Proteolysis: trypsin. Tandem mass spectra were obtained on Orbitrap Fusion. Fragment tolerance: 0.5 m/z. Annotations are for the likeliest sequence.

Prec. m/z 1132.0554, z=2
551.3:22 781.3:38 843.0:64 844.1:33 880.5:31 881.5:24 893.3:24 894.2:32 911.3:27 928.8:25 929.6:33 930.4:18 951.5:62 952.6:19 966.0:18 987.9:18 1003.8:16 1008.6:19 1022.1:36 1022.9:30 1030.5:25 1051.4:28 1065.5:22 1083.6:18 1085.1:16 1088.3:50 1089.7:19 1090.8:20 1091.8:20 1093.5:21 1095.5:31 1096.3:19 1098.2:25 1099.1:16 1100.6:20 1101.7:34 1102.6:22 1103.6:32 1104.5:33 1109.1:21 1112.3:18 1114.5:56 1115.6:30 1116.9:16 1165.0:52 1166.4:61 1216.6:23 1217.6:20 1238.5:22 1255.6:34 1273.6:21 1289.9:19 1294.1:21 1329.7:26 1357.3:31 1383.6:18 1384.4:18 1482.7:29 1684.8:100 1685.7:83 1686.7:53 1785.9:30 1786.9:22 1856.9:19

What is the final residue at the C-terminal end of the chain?
The residue is arginine (R).

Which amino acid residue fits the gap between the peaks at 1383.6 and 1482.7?
A difference of 99.1 is observed; it matches valine (V), residue mass 99.1.

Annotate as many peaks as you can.
551.3  y5
781.3  y7
843.0  y15^2+
880.5  y8
951.5  y9
952.6  y9 isotope
1022.1  y19^2+
1088.3  y10
1103.6  y20^2+
1216.6  y11
1217.6  y11 isotope
1329.7  y12
1383.6  b13
1384.4  b13 isotope
1482.7  b14
1684.8  y15
1685.7  y15 isotope
1785.9  y16
1786.9  y16 isotope
1856.9  y17

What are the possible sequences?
{"GYSVATPEELQHAVTESFAAR": "confident, 99%"}